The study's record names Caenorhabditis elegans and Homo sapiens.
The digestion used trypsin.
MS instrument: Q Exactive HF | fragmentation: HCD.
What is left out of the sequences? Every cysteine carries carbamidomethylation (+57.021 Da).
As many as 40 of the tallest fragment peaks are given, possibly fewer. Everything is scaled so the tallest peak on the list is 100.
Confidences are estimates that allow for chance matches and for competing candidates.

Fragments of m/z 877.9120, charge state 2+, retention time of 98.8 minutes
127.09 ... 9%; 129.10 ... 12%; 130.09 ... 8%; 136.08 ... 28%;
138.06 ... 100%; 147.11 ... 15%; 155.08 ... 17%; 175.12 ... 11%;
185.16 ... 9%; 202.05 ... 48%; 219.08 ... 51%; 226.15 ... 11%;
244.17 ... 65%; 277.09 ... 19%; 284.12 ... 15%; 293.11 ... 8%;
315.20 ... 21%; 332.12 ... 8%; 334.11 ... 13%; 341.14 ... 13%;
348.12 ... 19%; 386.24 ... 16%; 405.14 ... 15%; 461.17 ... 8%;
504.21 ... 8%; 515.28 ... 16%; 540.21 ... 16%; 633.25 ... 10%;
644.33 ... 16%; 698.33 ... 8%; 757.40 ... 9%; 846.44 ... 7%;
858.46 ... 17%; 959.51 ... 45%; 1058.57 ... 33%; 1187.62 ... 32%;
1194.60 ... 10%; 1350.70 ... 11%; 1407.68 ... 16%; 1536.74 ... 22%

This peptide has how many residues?
A total of 16 residues.

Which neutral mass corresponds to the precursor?
Taking the proton mass 1.00728 off the m/z and then multiplying by 2 gives 1753.809 Da.

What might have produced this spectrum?
#1 AM(ox)EGYEVTTLEEAAPK: 99%

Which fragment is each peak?
147.11 y1 +K
244.17 y2 +P
315.20 y3 +A
386.24 y4 +A
515.28 y5 +E
644.33 y6 +E
757.40 y7 +L
858.46 y8 +T
959.51 y9 +T
1058.57 y10 +V
1187.62 y11 +E
1536.74 y14 +EGY
219.08 b2 +AM(ox)
348.12 b3 +E
405.14 b4 +G
129.10 y1-H2O
130.09 y1-NH3
226.15 y2-H2O
155.08 b2-CH4SO
284.12 b3-CH4SO
341.14 b4-CH4SO
504.21 b5-CH4SO
633.25 b6-CH4SO
277.09 int(M(ox)E)
293.11 int(YE)
334.11 int(M(ox)EG)
136.08 imm(Y)

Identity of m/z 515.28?
The ion at m/z 515.28 is y5, corresponding to the last 5 residues (EAAPK), charge 1+.

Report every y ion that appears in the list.
y1, y2, y3, y4, y5, y6, y7, y8, y9, y10, y11 and y14.

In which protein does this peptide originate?
Adenosylhomocysteinase (ahcy-1, P27604, Caenorhabditis elegans), residues 255 to 270.

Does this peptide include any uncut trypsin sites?
No.